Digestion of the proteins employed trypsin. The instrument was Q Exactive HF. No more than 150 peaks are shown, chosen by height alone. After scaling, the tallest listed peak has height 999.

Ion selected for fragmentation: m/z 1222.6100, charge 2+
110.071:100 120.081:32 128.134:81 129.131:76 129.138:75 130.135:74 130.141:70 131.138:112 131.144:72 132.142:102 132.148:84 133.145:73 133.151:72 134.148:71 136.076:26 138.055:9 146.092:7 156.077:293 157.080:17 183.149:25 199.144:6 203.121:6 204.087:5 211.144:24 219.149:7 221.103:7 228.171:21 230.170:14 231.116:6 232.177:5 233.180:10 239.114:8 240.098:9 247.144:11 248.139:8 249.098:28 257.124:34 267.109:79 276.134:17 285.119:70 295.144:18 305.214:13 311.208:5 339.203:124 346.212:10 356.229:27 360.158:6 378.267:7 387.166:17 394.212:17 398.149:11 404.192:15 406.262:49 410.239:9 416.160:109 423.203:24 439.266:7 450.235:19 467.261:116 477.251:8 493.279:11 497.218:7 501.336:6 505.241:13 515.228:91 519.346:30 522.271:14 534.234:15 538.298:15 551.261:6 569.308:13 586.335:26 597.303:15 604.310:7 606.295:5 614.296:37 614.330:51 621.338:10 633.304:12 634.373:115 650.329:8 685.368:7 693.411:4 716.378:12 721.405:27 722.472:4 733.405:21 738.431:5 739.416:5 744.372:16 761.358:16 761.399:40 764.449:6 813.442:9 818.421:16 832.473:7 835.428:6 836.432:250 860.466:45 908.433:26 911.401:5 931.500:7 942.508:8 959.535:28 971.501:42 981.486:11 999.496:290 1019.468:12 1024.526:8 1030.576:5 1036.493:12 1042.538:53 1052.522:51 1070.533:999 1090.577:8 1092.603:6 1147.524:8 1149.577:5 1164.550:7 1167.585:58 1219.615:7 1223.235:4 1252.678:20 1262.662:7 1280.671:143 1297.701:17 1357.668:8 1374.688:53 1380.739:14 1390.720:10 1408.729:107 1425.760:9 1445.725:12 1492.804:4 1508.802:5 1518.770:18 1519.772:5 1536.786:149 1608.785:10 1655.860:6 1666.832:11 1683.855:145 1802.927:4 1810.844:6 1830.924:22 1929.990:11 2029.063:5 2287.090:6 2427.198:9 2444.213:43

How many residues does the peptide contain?
It has 18 residues.

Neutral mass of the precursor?
2443.205 Da, which is the difference m/z − 1.00728 multiplied by 2.

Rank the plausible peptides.
(tmtpro)-TLDSDYAPLQQFFVVMEH, 0.99

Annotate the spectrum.
* 156.077 = y1
* 285.119 = y2
* 416.160 = y3
* 515.228 = y4
* 614.296 = y5
* 761.358 = y6
* 908.433 = y7
* 1036.493 = y8
* 1164.550 = y9
* 1374.688 = y11
* 1445.725 = y12
* 1608.785 = y13
* 1810.844 = y15
* 406.262 = b1
* 519.346 = b2
* 634.373 = b3
* 721.405 = b4
* 836.432 = b5
* 999.496 = b6
* 1070.533 = b7
* 1167.585 = b8
* 1280.671 = b9
* 1408.729 = b10
* 1536.786 = b11
* 1683.855 = b12
* 1830.924 = b13
* 1929.990 = b14
* 2029.063 = b15
* 267.109 = y2-H2O
* 398.149 = y3-H2O
* 497.218 = y4-H2O
* 1019.468 = y8-NH3
* 1147.524 = y9-NH3
* 1357.668 = y11-NH3
* 501.336 = b2-H2O
* 818.421 = b5-H2O
* 981.486 = b6-H2O
* 1052.522 = b7-H2O
* 1149.577 = b8-H2O
* 1262.662 = b9-H2O
* 1390.720 = b10-H2O
* 1518.770 = b11-H2O
* 1666.832 = b12-NH3
* 378.267 = a1
* 693.411 = a4
* 971.501 = a6
* 1042.538 = a7
* 1252.678 = a9
* 1380.739 = a10
* 1655.860 = a12
* 1802.927 = a13
* 2444.213 = precursor
* 183.149 = internal PL-CO
* 199.144 = internal VV
* 203.121 = internal VM-CO
* 211.144 = internal PL
* 219.149 = internal FV-CO
* 231.116 = internal VM
* 247.144 = internal FV
* 248.139 = internal QF-CO
* 257.124 = internal QQ
* 276.134 = internal QF
* 295.144 = internal FF
* 339.203 = internal PLQ
* 346.212 = internal FVV
* 360.158 = internal VME
* 394.212 = internal FFV
* 404.192 = internal QQF
* 410.239 = internal APLQ
* 423.203 = internal QFF
* 467.261 = internal PLQQ
* 477.251 = internal FVVM
* 493.279 = internal FFVV
* 522.271 = internal QFFV
* 551.261 = internal QQFF
* 614.330 = internal PLQQF
* 761.399 = internal PLQQFF
* 110.071 = H immonium
* 120.081 = F immonium
* 136.076 = Y immonium
* 305.214 = cleaved tag
* 128.134 = tag reporter
* 129.131 = tag reporter
* 129.138 = tag reporter
* 130.135 = tag reporter
* 130.141 = tag reporter
* 131.138 = tag reporter
* 131.144 = tag reporter
* 132.142 = tag reporter
* 132.148 = tag reporter
* 133.145 = tag reporter
* 133.151 = tag reporter
* 134.148 = tag reporter
* 157.080 = y1 isotope
* 1519.772 = b11-H2O isotope